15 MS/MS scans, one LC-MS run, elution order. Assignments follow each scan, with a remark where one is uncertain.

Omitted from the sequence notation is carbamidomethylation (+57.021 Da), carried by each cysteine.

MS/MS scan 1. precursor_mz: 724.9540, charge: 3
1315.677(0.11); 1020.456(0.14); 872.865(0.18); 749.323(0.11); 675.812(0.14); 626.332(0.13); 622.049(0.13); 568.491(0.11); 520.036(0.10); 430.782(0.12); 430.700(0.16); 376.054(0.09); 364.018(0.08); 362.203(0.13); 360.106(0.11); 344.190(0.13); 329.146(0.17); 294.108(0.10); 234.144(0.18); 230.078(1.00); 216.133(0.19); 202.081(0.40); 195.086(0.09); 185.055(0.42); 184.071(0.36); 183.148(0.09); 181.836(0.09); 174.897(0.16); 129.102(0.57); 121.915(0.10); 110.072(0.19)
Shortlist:
* NDVDDEEVHGSS[Phospho]DDSKQSK isolated at M+2, probability 0.35
* NDVDDEEVHGSSDDS[Phospho]KQSK isolated at M+2, probability 0.30
* NDVDDEEVHGS[Phospho]SDDSKQSK isolated at M+2, probability 0.25
Too few site-determining ions to place the modification firmly.
Ions assigned (best match):
* 234.144 = y2
* 362.203 = y3
* 230.078 = b2
* 329.146 = b3
* 129.102 = y1-H2O
* 216.133 = y2-H2O
* 344.190 = y3-H2O
* 1020.456 = y10-H3PO4
* 872.865 = y16-H3PO4^2+
* 202.081 = a2
* 195.086 = internal HG
* 360.106 = internal DDE
* 110.072 = imm H

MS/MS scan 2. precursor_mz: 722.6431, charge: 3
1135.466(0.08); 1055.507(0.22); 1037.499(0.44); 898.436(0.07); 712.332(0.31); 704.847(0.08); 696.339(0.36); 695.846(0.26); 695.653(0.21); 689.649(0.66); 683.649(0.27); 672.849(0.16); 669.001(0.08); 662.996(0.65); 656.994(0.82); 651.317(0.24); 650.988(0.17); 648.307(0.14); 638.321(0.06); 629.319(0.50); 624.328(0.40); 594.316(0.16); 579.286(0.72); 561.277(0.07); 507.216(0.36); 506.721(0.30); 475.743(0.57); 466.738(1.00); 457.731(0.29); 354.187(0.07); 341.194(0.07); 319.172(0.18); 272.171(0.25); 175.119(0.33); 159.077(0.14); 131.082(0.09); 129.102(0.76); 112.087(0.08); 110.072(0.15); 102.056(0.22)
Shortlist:
* ASSSGPRS[Phospho]PLDQRS[Phospho]PYGSR isolated at M+1, probability 0.70
* ASS[Phospho]SGPRSPLDQRS[Phospho]PYGSR isolated at M+1, probability 0.10
* ASSS[Phospho]GPRSPLDQRS[Phospho]PYGSR isolated at M+1, probability 0.05
Too few site-determining ions to place the modification firmly.
Ions assigned (best match):
* 175.119 = y1
* 319.172 = y3
* 579.286 = y5
* 159.077 = b2
* 1135.466 = b11
* 561.277 = y5-H2O
* 648.307 = y6-H3PO4
* 466.738 = y8-H3PO4^2+
* 506.721 = y8-H2O^2+
* 507.216 = y8-NH3^2+
* 629.319 = y11-H3PO4^2+
* 712.332 = b8-H3PO4
* 1037.499 = b11-H3PO4
* 131.082 = a2
* 689.649 = prec-H3PO4^3+
* 112.087 = imm R-NH3

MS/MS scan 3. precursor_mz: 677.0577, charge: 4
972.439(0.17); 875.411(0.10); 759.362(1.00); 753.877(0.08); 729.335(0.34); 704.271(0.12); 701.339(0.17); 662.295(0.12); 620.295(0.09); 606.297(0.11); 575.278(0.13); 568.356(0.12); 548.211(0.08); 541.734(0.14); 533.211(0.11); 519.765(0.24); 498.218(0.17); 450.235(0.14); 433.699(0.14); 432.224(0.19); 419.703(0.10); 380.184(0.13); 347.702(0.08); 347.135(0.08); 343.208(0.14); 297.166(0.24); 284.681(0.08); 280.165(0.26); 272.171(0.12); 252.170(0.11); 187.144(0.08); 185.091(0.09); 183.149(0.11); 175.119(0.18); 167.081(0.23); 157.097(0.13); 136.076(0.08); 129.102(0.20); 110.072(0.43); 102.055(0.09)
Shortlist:
* DRTCPVHESPSGIDTSETS[Phospho]PKAPR isolated at M+1, probability 0.55
* DRTCPVHESPSGIDTS[Phospho]ETSPKAPR isolated at M+1, probability 0.15
* DRTCPVHESPSGIDT[Phospho]SETSPKAPR isolated at M+1, probability 0.10
* DRTCPVHESPSGIDTSET[Phospho]SPKAPR isolated at M+1, probability 0.05
Too few site-determining ions to place the modification firmly.
Ions assigned (best match):
* 175.119 = y1
* 272.171 = y2
* 343.208 = y3
* 568.356 = y5
* 284.681 = y5^2+
* 533.211 = b4
* 729.335 = b6
* 433.699 = b7^2+
* 498.218 = b8^2+
* 541.734 = b9^2+
* 662.295 = b12^2+
* 701.339 = a6
* 102.055 = imm E
* 110.072 = imm H

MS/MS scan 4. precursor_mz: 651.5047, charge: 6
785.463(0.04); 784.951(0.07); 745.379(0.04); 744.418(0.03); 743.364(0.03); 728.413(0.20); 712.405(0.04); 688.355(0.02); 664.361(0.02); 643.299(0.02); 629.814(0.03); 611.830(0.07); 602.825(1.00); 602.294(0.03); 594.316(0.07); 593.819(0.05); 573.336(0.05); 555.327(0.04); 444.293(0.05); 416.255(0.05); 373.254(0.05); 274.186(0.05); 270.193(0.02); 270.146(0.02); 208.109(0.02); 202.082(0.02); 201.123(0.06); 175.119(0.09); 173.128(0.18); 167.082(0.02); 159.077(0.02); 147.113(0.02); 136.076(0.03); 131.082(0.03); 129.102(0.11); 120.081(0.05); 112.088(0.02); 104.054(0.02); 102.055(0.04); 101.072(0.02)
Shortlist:
* TVSSPPTS[Phospho]PRPGSAATVSASTSNIIPPRHQKPAGAPATK isolated at M+2, probability 0.15
* TVSS[Phospho]PPTSPRPGSAATVSASTSNIIPPRHQKPAGAPATK isolated at M+2, probability 0.15
* TVS[Phospho]SPPTSPRPGSAATVSASTSNIIPPRHQKPAGAPATK isolated at M+2, probability 0.05
* TVSSPPTS[Phospho]PRPGSAATVSASTSN[Deamidated]IIPPRHQKPAGAPATK isolated at M+1, probability 0.05
Ions assigned (best match):
* 147.113 = y1
* 416.255 = y4
* 712.405 = y8
* 728.413 = y14^2+
* 784.951 = y15^2+
* 201.123 = b2
* 129.102 = y1-H2O
* 270.146 = b3-H2O
* 688.355 = b15-H3PO4^2+
* 173.128 = a2
* 101.072 = imm Q
* 112.088 = imm R-NH3

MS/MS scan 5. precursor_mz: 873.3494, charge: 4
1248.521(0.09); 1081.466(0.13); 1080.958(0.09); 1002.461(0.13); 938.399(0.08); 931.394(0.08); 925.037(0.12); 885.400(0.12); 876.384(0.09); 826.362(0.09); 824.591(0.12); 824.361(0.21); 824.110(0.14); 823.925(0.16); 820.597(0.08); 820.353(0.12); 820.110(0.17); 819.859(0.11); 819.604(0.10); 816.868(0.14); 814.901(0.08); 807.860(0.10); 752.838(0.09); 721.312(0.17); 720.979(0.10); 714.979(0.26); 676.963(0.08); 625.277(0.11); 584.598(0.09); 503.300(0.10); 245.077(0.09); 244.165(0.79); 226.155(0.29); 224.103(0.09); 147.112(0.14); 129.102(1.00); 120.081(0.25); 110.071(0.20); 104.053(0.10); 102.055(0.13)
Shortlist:
* EGTPGS[Phospho]PGRGREGPGEEHFEDMAS[Phospho]DEDMKPK isolated at M+1, probability 0.50
* EGT[Phospho]PGSPGRGREGPGEEHFEDMAS[Phospho]DEDMKPK isolated at M+1, probability 0.40
Too few site-determining ions to place the modification firmly.
Ions assigned (best match):
* 147.112 = y1
* 244.165 = y2
* 503.300 = y4
* 129.102 = y1-H2O
* 226.155 = y2-H2O
* 1002.461 = y9-H3PO4
* 1248.521 = y11-H3PO4
* 816.868 = b17-H3PO4^2+
* 885.400 = b18-H3PO4^2+
* 1080.958 = b21-H3PO4^2+
* 102.055 = a1
* 104.053 = imm M
* 110.071 = imm H
* 120.081 = imm F
* 1081.466 = b21-H3PO4^2+ isotope

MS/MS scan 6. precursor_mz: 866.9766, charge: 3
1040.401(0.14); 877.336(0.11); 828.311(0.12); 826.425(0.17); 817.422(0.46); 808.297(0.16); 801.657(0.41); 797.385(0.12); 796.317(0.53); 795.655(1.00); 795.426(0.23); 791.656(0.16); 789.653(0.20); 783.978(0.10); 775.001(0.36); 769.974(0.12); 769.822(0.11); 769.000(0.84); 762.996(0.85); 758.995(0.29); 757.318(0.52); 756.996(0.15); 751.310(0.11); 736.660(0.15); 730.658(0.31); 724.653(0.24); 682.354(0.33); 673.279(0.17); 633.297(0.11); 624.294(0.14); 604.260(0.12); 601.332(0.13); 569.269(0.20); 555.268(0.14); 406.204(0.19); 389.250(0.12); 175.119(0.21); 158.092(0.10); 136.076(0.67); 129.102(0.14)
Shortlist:
* DGYGGS[Phospho]RDSYSS[Phospho]S[Phospho]RSDLYSSGR, probability 0.25
* DGYGGSRDS[Phospho]YSS[Phospho]S[Phospho]RSDLYSSGR, probability 0.20
* DGYGGSRDSYS[Phospho]S[Phospho]SRS[Phospho]DLYSSGR, probability 0.10
* DGYGGS[Phospho]RDSYS[Phospho]SS[Phospho]RSDLYSSGR, probability 0.05
Too few site-determining ions to place the modification firmly.
Ions assigned (best match):
* 175.119 = y1
* 406.204 = y4
* 569.269 = y5
* 682.354 = y6
* 797.385 = y7
* 604.260 = y10^2+
* 158.092 = y1-NH3
* 555.268 = y10-H3PO4^2+
* 877.336 = b9-H3PO4
* 1040.401 = b10-H3PO4
* 136.076 = imm Y

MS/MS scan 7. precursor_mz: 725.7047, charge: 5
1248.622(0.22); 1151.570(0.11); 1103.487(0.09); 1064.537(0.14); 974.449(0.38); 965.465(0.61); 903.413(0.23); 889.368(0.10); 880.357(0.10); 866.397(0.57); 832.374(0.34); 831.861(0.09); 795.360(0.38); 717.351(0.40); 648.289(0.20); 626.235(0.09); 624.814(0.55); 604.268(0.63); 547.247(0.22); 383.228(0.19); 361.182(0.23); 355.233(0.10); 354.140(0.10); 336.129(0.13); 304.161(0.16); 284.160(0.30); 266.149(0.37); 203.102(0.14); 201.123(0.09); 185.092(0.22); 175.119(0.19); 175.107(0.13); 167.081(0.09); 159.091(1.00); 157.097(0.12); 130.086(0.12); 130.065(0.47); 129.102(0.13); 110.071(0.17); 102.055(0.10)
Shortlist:
* ESHPHGVKRS[Phospho]AS[Phospho]PDDDLGSSNWEAADLGNEER isolated at M+2, probability 0.60
* ES[Phospho]HPHGVKRSAS[Phospho]PDDDLGSSNWEAADLGNEER isolated at M+2, probability 0.15
Too few site-determining ions to place the modification firmly.
Ions assigned (best match):
* 175.119 = y1
* 304.161 = y2
* 547.247 = y4
* 604.268 = y5
* 717.351 = y6
* 832.374 = y7
* 903.413 = y8
* 974.449 = y9
* 1103.487 = y10
* 354.140 = b3
* 336.129 = b3-H2O
* 831.861 = b15-H3PO4^2+
* 889.368 = b16-H3PO4^2+
* 102.055 = a1
* 129.102 = internal GV-CO
* 157.097 = internal GV
* 110.071 = imm H
* 159.091 = imm W

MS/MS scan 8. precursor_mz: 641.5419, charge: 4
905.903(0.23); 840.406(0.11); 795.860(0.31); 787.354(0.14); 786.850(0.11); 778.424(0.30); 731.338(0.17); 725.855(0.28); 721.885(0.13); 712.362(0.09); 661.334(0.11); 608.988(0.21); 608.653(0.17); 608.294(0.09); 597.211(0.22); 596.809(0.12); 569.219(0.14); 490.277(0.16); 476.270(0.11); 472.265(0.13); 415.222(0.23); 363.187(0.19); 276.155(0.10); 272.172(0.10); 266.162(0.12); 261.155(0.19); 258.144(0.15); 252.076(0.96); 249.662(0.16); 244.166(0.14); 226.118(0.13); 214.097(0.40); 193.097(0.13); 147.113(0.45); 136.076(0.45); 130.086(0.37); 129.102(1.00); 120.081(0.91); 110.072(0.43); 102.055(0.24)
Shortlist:
* HKLFQGYET[Phospho]EEREETELSEK isolated at M+1, probability 0.75
* HKLFQGYETEEREET[Phospho]ELSEK isolated at M+1, probability 0.15
Too few site-determining ions to place the modification firmly.
Ions assigned (best match):
* 147.113 = y1
* 276.155 = y2
* 363.187 = y3
* 476.270 = y4
* 266.162 = b2
* 129.102 = y1-H2O
* 130.086 = y1-NH3
* 258.144 = y2-H2O
* 731.338 = y12-H3PO4^2+
* 795.860 = y13-H3PO4^2+
* 905.903 = y15-H3PO4^2+
* 608.294 = b10-H3PO4^2+
* 102.055 = imm E
* 110.072 = imm H
* 120.081 = imm F
* 136.076 = imm Y

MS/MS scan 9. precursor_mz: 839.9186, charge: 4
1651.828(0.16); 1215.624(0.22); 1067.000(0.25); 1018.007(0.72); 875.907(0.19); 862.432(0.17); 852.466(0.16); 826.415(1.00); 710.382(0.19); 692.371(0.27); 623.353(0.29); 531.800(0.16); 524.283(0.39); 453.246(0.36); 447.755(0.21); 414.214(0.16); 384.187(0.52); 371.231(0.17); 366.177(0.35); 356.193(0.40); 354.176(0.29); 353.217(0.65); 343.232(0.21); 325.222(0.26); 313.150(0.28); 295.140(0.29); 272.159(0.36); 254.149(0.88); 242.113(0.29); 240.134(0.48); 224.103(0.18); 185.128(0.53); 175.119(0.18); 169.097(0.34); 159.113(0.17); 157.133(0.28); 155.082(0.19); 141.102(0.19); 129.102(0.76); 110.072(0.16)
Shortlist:
* LASVPAGGAVAVSAAPGSAAPAAGS[Phospho]APAAAEEKKDEK isolated at M+2, probability 0.60
Ions assigned:
* 1215.624 = y11
* 1067.000 = y22^2+
* 185.128 = b2
* 272.159 = b3
* 371.231 = b4
* 129.102 = y1-H2O
* 1651.828 = y17-H3PO4
* 826.415 = y17-H3PO4^2+
* 1018.007 = y22-H3PO4^2+
* 254.149 = b3-H2O
* 353.217 = b4-H2O
* 157.133 = a2
* 343.232 = a4
* 224.103 = internal PGS-H2O
* 240.134 = internal AAP
* 242.113 = internal PGS
* 313.150 = internal APGS
* 354.176 = internal PAGGA
* 384.187 = internal PGSAA
* 453.246 = internal PAGGAV

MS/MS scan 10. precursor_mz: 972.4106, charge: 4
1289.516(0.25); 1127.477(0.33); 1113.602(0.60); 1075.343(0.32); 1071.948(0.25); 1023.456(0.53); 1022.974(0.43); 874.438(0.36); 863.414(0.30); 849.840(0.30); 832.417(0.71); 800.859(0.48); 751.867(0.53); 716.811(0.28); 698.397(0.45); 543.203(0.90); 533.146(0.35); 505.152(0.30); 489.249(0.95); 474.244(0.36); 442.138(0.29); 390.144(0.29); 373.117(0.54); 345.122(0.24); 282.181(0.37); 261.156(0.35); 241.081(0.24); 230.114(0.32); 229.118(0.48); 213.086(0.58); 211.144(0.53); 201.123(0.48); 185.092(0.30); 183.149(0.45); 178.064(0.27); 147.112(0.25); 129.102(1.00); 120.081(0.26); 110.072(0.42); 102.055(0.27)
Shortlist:
* MKTLETQPLAPDCCPSDQDPAPAHPS[Phospho]PHAS[Phospho]PMNK isolated at M+1, probability 0.90
Molecular formula: C156H247N45O59P2S4; Matched intensity: 58%
Ions assigned:
* 147.112 = y1
* 261.156 = y2
* 489.249 = y4
* 849.840 = y15^2+
* 832.417 = b7
* 1113.602 = b10
* 129.102 = y1-H2O
* 863.414 = y8-H3PO4
* 1127.477 = y10-H3PO4
* 716.811 = y13-H3PO4^2+
* 800.859 = y15-H3PO4^2+
* 1071.948 = y20-H3PO4^2+
* 1289.516 = y23-H3PO4^2+
* 282.181 = internal PLA
* 345.122 = internal CPS
* 373.117 = internal PDC
* 474.244 = internal PAPAH
* 505.152 = internal CCPS
* 533.146 = internal PDCC
* 543.203 = internal PSDQD
* 102.055 = imm E
* 110.072 = imm H

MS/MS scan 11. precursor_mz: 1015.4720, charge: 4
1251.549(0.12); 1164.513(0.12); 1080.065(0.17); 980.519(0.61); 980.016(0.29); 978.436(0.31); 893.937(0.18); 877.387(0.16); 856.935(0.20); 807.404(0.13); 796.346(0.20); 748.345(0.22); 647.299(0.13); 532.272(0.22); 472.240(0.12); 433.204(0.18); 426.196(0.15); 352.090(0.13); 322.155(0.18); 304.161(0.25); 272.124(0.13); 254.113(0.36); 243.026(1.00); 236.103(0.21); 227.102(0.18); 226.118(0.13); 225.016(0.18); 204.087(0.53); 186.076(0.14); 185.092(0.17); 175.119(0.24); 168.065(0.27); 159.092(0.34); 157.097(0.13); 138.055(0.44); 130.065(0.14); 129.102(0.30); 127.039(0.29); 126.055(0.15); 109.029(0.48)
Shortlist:
* WYKEAKPGAAEPEVGVPSSLSPSS[Phospho]PSSSWTETDVEER isolated at M+2, probability 0.45
* WYKEAKPGAAEPEVGVPSSLS[Phospho]PSSPSSSWTETDVEER isolated at M+2, probability 0.10
* WYKEAKPGAAEPEVGVPSSLSPSSPSS[Phospho]SWTETDVEER isolated at M+2, probability 0.10
* WYKEAKPGAAEPEVGVPSSLSPSSPS[Phospho]SSWTETDVEER isolated at M+2, probability 0.10
Too few site-determining ions to place the modification firmly.
Ions assigned (best match):
* 175.119 = y1
* 304.161 = y2
* 433.204 = y3
* 532.272 = y4
* 647.299 = y5
* 748.345 = y6
* 877.387 = y7
* 978.436 = y8
* 1164.513 = y9
* 1251.549 = y10
* 807.404 = b15^2+
* 856.935 = b16^2+
* 796.346 = y14-H3PO4^2+
* 472.240 = b8-NH3^2+
* 322.155 = a2
* 226.118 = internal PGA
* 254.113 = internal AAE-H2O
* 272.124 = internal AAE
* 352.090 = internal PSS[Phospho]
* 426.196 = internal PGAAE
* 159.092 = imm W

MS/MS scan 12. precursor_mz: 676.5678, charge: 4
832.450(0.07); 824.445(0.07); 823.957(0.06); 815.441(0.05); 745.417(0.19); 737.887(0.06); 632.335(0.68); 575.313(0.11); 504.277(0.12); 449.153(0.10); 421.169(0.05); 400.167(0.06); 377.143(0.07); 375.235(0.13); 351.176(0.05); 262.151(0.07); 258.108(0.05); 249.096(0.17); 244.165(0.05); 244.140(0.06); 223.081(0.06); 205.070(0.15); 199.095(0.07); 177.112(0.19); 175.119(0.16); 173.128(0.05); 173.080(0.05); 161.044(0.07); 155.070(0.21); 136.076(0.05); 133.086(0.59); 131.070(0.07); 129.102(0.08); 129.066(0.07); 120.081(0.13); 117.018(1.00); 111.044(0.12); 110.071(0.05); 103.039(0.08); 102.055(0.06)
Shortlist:
* SRHS[Phospho]S[Phospho]IS[Phospho]PVRLPLNSSLGAELSR, probability 0.30
* S[Phospho]RHS[Phospho]SIS[Phospho]PVRLPLNSSLGAELSR, probability 0.15
* S[Phospho]RHSS[Phospho]IS[Phospho]PVRLPLNSSLGAELSR, probability 0.15
* SRHS[Phospho]SIS[Phospho]PVRLPLNS[Phospho]SLGAELSR, probability 0.05
Too few site-determining ions to place the modification firmly.
Ions assigned (best match):
* 175.119 = y1
* 262.151 = y2
* 375.235 = y3
* 504.277 = y4
* 575.313 = y5
* 632.335 = y6
* 745.417 = y7
* 832.450 = y8
* 244.140 = b2
* 449.153 = b7-H3PO4^2+
* 258.108 = internal GAE
* 102.055 = imm E
* 110.071 = imm H

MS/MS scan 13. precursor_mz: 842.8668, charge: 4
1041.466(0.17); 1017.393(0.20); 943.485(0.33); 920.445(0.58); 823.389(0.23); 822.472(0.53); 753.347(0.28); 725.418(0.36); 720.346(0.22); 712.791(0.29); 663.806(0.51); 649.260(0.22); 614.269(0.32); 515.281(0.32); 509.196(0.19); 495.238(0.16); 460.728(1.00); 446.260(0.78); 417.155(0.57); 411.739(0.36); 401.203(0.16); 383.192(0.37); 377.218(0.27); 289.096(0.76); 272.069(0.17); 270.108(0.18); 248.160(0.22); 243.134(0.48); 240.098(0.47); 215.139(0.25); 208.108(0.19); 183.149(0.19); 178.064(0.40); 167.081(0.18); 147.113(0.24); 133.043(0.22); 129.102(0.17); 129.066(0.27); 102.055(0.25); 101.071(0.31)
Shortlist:
* CQQPRT[Phospho]PS[Phospho]PLVLEGTIEQSS[Phospho]PPLS[Phospho]PTTK, probability 0.90
Molecular formula: C131H222N36O57P4S; Matched intensity: 76%
Ions assigned:
* 147.113 = y1
* 248.160 = y2
* 446.260 = y4
* 823.389 = y7
* 920.445 = y8
* 460.728 = y8^2+
* 289.096 = b2
* 417.155 = b3
* 712.791 = b11^2+
* 129.102 = y1-H2O
* 515.281 = y5-H3PO4
* 725.418 = y7-H3PO4
* 822.472 = y8-H3PO4
* 411.739 = y8-H3PO4^2+
* 495.238 = y9-H3PO4^2+
* 272.069 = b2-NH3
* 753.347 = b6-H3PO4
* 1017.393 = b8-H3PO4
* 509.196 = b8-H3PO4^2+
* 614.269 = b10-H3PO4^2+
* 663.806 = b11-H3PO4^2+
* 720.346 = b12-H3PO4^2+
* 133.043 = a1
* 215.139 = internal TI
* 243.134 = internal LE
* 401.203 = internal LEGT
* 101.071 = imm Q
* 102.055 = imm E

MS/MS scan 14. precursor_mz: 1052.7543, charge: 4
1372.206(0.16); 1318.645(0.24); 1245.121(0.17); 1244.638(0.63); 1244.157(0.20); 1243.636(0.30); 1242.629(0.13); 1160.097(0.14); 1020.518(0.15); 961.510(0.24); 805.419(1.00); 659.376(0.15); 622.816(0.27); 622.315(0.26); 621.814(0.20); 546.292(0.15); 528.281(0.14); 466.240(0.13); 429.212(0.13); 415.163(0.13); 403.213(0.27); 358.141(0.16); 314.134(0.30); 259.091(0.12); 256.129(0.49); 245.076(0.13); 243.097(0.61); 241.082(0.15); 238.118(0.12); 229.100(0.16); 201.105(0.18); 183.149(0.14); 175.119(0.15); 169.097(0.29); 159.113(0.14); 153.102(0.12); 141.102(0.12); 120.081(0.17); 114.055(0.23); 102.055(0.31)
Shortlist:
* S[Phospho]VPTFTVIPEGPRSPSPLMVVDNEEEPMEGVPLEQYR isolated at M+2, probability 0.30
* SVPTFTVIPEGPRSPS[Phospho]PLMVVDNEEEPMEGVPLEQYR isolated at M+2, probability 0.10
* SVPTFTVIPEGPRS[Phospho]PSPLMVVDNEEEPMEGVPLEQYR isolated at M+2, probability 0.10
* SVPTFT[Phospho]VIPEGPRSPSPLMVVDNEEEPMEGVPLEQYR isolated at M+2, probability 0.05
Too few site-determining ions to place the modification firmly.
Ions assigned (best match):
* 175.119 = y1
* 466.240 = y3
* 805.419 = y6
* 403.213 = y6^2+
* 961.510 = y8
* 1318.645 = y11
* 169.097 = b2-H3PO4
* 358.141 = internal EPM
* 415.163 = internal PMEG
* 546.292 = internal PTFTV
* 659.376 = internal PTFTVI
* 102.055 = imm E
* 120.081 = imm F

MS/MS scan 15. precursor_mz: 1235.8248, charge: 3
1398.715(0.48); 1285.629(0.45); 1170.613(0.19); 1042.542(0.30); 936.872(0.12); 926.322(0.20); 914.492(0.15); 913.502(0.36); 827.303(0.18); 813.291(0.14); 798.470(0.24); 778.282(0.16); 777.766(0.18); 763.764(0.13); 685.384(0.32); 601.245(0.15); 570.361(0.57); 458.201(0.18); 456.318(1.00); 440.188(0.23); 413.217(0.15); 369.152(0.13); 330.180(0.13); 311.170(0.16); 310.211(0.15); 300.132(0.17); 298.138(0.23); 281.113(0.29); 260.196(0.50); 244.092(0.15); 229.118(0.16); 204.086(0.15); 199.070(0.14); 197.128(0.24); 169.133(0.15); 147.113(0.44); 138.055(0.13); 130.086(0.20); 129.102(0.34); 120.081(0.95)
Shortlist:
* TGGGGGASGS[Phospho]DEDEVS[Phospho]EVES[Phospho]FILDQEDLDNPVLK, probability 0.55
* TGGGGGAS[Phospho]GS[Phospho]DEDEVSEVES[Phospho]FILDQEDLDNPVLK, probability 0.10
* TGGGGGAS[Phospho]GSDEDEVS[Phospho]EVES[Phospho]FILDQEDLDNPVLK, probability 0.10
Too few site-determining ions to place the modification firmly.
Ions assigned (best match):
* 147.113 = y1
* 260.196 = y2
* 456.318 = y4
* 570.361 = y5
* 685.384 = y6
* 798.470 = y7
* 913.502 = y8
* 1042.542 = y9
* 1170.613 = y10
* 1285.629 = y11
* 1398.715 = y12
* 458.201 = b7
* 129.102 = y1-H2O
* 130.086 = y1-NH3
* 369.152 = b6-H2O
* 440.188 = b7-H2O
* 169.133 = internal PV-CO
* 197.128 = internal PV
* 229.118 = internal EV
* 244.092 = internal DQ
* 310.211 = internal PVL
* 311.170 = internal NPV
* 120.081 = imm F

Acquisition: Derived from Homo sapiens. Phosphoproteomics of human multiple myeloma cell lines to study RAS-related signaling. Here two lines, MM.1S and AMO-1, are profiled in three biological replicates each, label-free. Conditions of this sample: health: multiple myeloma; strain: AMO-1; extract: phosphopeptide enrichment (Fe3+-IMAC). Proteolytic enzyme: trypsin. Fragmentation by HCD; spectra measured on Q Exactive Plus.